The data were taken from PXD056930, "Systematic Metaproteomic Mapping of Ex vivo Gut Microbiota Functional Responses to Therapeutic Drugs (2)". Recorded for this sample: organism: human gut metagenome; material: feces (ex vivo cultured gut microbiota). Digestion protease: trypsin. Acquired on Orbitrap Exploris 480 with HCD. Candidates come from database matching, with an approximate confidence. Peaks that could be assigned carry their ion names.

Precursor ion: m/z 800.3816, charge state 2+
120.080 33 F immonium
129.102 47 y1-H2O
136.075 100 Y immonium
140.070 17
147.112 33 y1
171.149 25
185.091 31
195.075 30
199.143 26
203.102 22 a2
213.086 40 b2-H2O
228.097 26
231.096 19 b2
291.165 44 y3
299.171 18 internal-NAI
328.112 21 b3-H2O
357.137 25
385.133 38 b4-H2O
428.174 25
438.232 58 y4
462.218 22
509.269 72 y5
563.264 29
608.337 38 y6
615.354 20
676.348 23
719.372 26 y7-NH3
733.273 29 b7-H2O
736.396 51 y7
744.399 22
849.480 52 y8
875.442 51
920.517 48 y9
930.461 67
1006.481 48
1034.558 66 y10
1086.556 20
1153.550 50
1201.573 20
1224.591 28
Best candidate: ETDGYNAIQVAFGSK
Confidence in the match: confident
Modified residues: none
Calculated monoisotopic mass: 1598.7577 Da
Precursor error: -5.6 ppm
Backbone bonds with an ion: 10 of 14
Observed mass: 1598.749 Da
Peptide ends: one end was not made by the enzyme
Order not fixed by the main ion series: E1-T2, D3-Y5, G13-S14